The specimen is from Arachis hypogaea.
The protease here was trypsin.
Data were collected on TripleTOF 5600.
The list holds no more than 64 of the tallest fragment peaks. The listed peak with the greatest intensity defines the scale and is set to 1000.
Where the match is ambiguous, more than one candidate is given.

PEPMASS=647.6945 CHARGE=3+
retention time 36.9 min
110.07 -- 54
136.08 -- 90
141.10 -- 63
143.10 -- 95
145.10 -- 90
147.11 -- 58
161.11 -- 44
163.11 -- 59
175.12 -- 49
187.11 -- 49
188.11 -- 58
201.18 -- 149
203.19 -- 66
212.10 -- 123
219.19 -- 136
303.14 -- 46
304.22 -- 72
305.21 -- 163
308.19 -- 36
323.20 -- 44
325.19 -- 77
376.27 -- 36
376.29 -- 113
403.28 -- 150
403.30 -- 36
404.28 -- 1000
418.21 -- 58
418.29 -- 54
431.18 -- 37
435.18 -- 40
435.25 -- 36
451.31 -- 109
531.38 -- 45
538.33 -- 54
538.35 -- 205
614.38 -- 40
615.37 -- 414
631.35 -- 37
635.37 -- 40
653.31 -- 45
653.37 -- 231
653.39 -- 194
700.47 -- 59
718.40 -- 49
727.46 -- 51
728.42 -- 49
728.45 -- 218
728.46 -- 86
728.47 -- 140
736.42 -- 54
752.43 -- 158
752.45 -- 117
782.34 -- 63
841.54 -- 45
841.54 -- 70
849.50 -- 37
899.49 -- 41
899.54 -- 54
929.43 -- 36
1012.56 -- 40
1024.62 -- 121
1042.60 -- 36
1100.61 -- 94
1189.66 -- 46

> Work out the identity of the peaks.
451.31 -> y1 | 538.35 -> y2 | 653.37 -> y3 | 752.45 -> y4 | 1100.61 -> y8 | 404.28 -> b1 | 615.37 -> b3 | 728.46 -> b4 | 841.54 -> b5 | 635.37 -> y3-18 | 1024.62 -> b8-18 | 376.29 -> a1 | 212.10 -> int. PN | 305.21 -> intact tag

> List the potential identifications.
  [+304.2054]-VPNLIGGSFVDSK[+304.2054] (prob. 99%)

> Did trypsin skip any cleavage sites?
There are none.

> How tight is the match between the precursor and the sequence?
The theoretical value, m/z 647.7137, yields a relative error of -29.6 ppm.

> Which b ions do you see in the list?
b1, b3, b4 and b5.

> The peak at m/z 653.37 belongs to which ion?
What appears at m/z 653.37 is y3, namely the last 3 residues (DSK), charge 1+.